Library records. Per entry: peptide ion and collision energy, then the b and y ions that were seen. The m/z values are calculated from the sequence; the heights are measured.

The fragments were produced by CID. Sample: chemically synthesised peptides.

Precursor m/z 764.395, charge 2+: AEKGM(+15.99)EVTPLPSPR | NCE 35
MZ: 272.172 y: 18 label: y2
MZ: 329.182 y: 3 label: b3
MZ: 359.204 y: 3 label: y3
MZ: 381.179 y: 1 label: b7(2+)
MZ: 384.224 y: 1 label: y7(2+)
MZ: 386.203 y: 4 label: b4
MZ: 456.257 y: 51 label: y4
MZ: 480.229 y: 1 label: b9(2+)
MZ: 498.280 y: 2 label: y9(2+)
MZ: 533.239 y: 7 label: b5
MZ: 569.341 y: 6 label: y5
MZ: 585.297 y: 1 label: b11(2+)
MZ: 600.308 y: 4 label: y11(2+)
MZ: 662.281 y: 21 label: b6
MZ: 664.356 y: 100 label: y12(2+)
MZ: 666.393 y: 93 label: y6
MZ: 677.340 y: 3 label: b13(2+)
MZ: 728.877 y: 9 label: y13(2+)
MZ: 767.441 y: 6 label: y7
MZ: 862.398 y: 23 label: b8
MZ: 866.509 y: 30 label: y8
MZ: 959.450 y: 2 label: b9
MZ: 995.552 y: 23 label: y9
MZ: 1072.534 y: 23 label: b10
MZ: 1142.587 y: 9 label: y10
MZ: 1169.587 y: 2 label: b11
MZ: 1199.609 y: 35 label: y11
MZ: 1256.619 y: 23 label: b12
MZ: 1327.704 y: 1 label: y12
MZ: 1353.672 y: 2 label: b13

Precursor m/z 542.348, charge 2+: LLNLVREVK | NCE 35
MZ: 227.175 y: 11 label: b2
MZ: 246.181 y: 35 label: y2
MZ: 266.166 y: 1 label: y4(2+)
MZ: 341.218 y: 15 label: b3
MZ: 355.240 y: 1 label: b6(2+)
MZ: 372.242 y: 1 label: y6(2+)
MZ: 375.224 y: 2 label: y3
MZ: 419.761 y: 7 label: b7(2+)
MZ: 429.264 y: 51 label: y7(2+)
MZ: 454.302 y: 6 label: b4
MZ: 469.295 y: 4 label: b8(2+)
MZ: 485.806 y: 30 label: y8(2+)
MZ: 531.325 y: 14 label: y4
MZ: 553.371 y: 2 label: b5
MZ: 630.393 y: 30 label: y5
MZ: 709.472 y: 6 label: b6
MZ: 743.477 y: 17 label: y6
MZ: 838.515 y: 100 label: b7
MZ: 857.520 y: 47 label: y7
MZ: 937.583 y: 45 label: b8
MZ: 970.604 y: 1 label: y8

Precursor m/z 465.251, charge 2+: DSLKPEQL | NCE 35
MZ: 132.102 y: 3 label: y1
MZ: 203.066 y: 10 label: b2
MZ: 260.160 y: 11 label: y2
MZ: 271.153 y: 3 label: b5(2+)
MZ: 316.150 y: 12 label: b3
MZ: 335.674 y: 2 label: b6(2+)
MZ: 364.221 y: 5 label: y6(2+)
MZ: 389.203 y: 5 label: y3
MZ: 399.703 y: 100 label: b7(2+)
MZ: 407.737 y: 28 label: y7(2+)
MZ: 444.245 y: 33 label: b4
MZ: 486.256 y: 49 label: y4
MZ: 541.298 y: 2 label: b5
MZ: 614.351 y: 27 label: y5
MZ: 670.341 y: 36 label: b6
MZ: 727.435 y: 18 label: y6
MZ: 798.399 y: 98 label: b7
MZ: 814.467 y: 1 label: y7

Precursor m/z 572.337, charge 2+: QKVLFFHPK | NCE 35
MZ: 235.160 y: 2 label: b4(2+)
MZ: 244.166 y: 42 label: y2
MZ: 257.161 y: 9 label: b2
MZ: 338.184 y: 6 label: y5(2+)
MZ: 356.229 y: 29 label: b3
MZ: 381.224 y: 25 label: y3
MZ: 382.229 y: 3 label: b6(2+)
MZ: 394.726 y: 1 label: y6(2+)
MZ: 444.261 y: 8 label: y7(2+)
MZ: 469.313 y: 9 label: b4
MZ: 499.285 y: 5 label: b8(2+)
MZ: 508.308 y: 22 label: y8(2+)
MZ: 528.293 y: 55 label: y4
MZ: 616.382 y: 6 label: b5
MZ: 675.361 y: 94 label: y5
MZ: 763.450 y: 5 label: b6
MZ: 788.445 y: 81 label: y6
MZ: 887.514 y: 100 label: y7
MZ: 900.509 y: 25 label: b7
MZ: 997.562 y: 2 label: b8
MZ: 1015.609 y: 3 label: y8

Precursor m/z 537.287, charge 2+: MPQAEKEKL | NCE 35
MZ: 229.101 y: 2 label: b2
MZ: 259.171 y: 1 label: y4(2+)
MZ: 260.197 y: 3 label: y2
MZ: 323.692 y: 1 label: y5(2+)
MZ: 343.171 y: 1 label: b6(2+)
MZ: 357.159 y: 5 label: b3
MZ: 359.211 y: 1 label: y6(2+)
MZ: 389.239 y: 2 label: y3
MZ: 407.692 y: 1 label: b7(2+)
MZ: 423.240 y: 10 label: y7(2+)
MZ: 428.196 y: 3 label: b4
MZ: 471.739 y: 100 label: b8(2+)
MZ: 471.766 y: 100 label: y8(2+)
MZ: 517.334 y: 5 label: y4
MZ: 557.239 y: 3 label: b5
MZ: 646.377 y: 4 label: y5
MZ: 685.334 y: 3 label: b6
MZ: 717.414 y: 9 label: y6
MZ: 814.376 y: 4 label: b7
MZ: 845.473 y: 5 label: y7
MZ: 942.471 y: 7 label: b8
MZ: 942.525 y: 7 label: y8

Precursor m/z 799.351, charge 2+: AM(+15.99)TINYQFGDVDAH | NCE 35
MZ: 227.114 y: 2 label: y2
MZ: 320.127 y: 11 label: b3
MZ: 342.141 y: 16 label: y3
MZ: 433.212 y: 8 label: b4
MZ: 441.209 y: 14 label: y4
MZ: 526.228 y: 1 label: y9(2+)
MZ: 547.254 y: 9 label: b5
MZ: 556.236 y: 12 label: y5
MZ: 583.249 y: 3 label: y10(2+)
MZ: 613.258 y: 62 label: y6
MZ: 639.791 y: 4 label: y11(2+)
MZ: 690.315 y: 9 label: y12(2+)
MZ: 710.318 y: 25 label: b6
MZ: 760.326 y: 78 label: y7
MZ: 763.833 y: 5 label: y13(2+)
MZ: 838.376 y: 16 label: b7
MZ: 888.385 y: 41 label: y8
MZ: 985.445 y: 17 label: b8
MZ: 1042.466 y: 4 label: b9
MZ: 1051.448 y: 51 label: y9
MZ: 1157.493 y: 11 label: b10
MZ: 1165.491 y: 100 label: y10
MZ: 1256.562 y: 15 label: b11
MZ: 1278.575 y: 18 label: y11
MZ: 1371.589 y: 7 label: b12
MZ: 1379.623 y: 34 label: y12
MZ: 1442.626 y: 4 label: b13

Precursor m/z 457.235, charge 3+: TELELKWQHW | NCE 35
MZ: 205.097 y: 3 label: y1
MZ: 231.098 y: 21 label: b2
MZ: 235.611 y: 1 label: y3(2+)
MZ: 328.651 y: 2 label: y4(2+)
MZ: 342.156 y: 3 label: y2
MZ: 344.182 y: 3 label: b3
MZ: 357.705 y: 1 label: b6(2+)
MZ: 392.698 y: 2 label: y5(2+)
MZ: 449.240 y: 20 label: y6(2+)
MZ: 450.745 y: 1 label: b7(2+)
MZ: 470.215 y: 1 label: y3
MZ: 473.224 y: 3 label: b4
MZ: 513.761 y: 11 label: y7(2+)
MZ: 514.774 y: 1 label: b8(2+)
MZ: 570.303 y: 100 label: y8(2+)
MZ: 583.304 y: 4 label: b9(2+)
MZ: 586.308 y: 1 label: b5
MZ: 634.825 y: 9 label: y9(2+)
MZ: 656.294 y: 3 label: y4
MZ: 784.389 y: 1 label: y5
MZ: 897.473 y: 1 label: y6
MZ: 1026.516 y: 1 label: y7
MZ: 1028.541 y: 1 label: b8

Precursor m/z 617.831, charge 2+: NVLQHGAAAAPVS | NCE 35
MZ: 205.118 y: 1 label: y2
MZ: 214.119 y: 1 label: b2
MZ: 302.171 y: 42 label: y3
MZ: 325.174 y: 1 label: b6(2+)
MZ: 327.203 y: 1 label: b3
MZ: 373.208 y: 29 label: y4
MZ: 396.212 y: 1 label: b8(2+)
MZ: 431.730 y: 1 label: b9(2+)
MZ: 444.245 y: 4 label: y5
MZ: 455.261 y: 1 label: b4
MZ: 467.249 y: 5 label: b10(2+)
MZ: 511.275 y: 4 label: y11(2+)
MZ: 515.775 y: 22 label: b11(2+)
MZ: 560.809 y: 2 label: y12(2+)
MZ: 565.309 y: 43 label: b12(2+)
MZ: 586.320 y: 1 label: y7
MZ: 592.320 y: 1 label: b5
MZ: 643.341 y: 1 label: y8
MZ: 649.342 y: 1 label: b6
MZ: 720.379 y: 8 label: b7
MZ: 780.400 y: 1 label: y9
MZ: 791.416 y: 9 label: b8
MZ: 862.453 y: 51 label: b9
MZ: 908.458 y: 2 label: y10
MZ: 933.490 y: 100 label: b10
MZ: 1021.543 y: 4 label: y11
MZ: 1030.543 y: 1 label: b11
MZ: 1120.611 y: 1 label: y12
MZ: 1129.611 y: 1 label: b12

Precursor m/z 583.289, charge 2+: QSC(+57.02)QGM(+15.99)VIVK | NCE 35
MZ: 216.098 y: 7 label: b2
MZ: 246.181 y: 48 label: y2
MZ: 303.188 y: 3 label: y5(2+)
MZ: 359.265 y: 73 label: y3
MZ: 376.129 y: 16 label: b3
MZ: 458.334 y: 43 label: y4
MZ: 475.744 y: 40 label: y8(2+)
MZ: 504.187 y: 11 label: b4
MZ: 519.260 y: 32 label: y9(2+)
MZ: 561.209 y: 74 label: b5
MZ: 605.369 y: 16 label: y5
MZ: 662.391 y: 100 label: y6
MZ: 708.244 y: 11 label: b6
MZ: 790.449 y: 71 label: y7
MZ: 807.312 y: 7 label: b7
MZ: 920.396 y: 12 label: b8
MZ: 950.480 y: 27 label: y8
MZ: 1019.465 y: 35 label: b9
MZ: 1037.512 y: 10 label: y9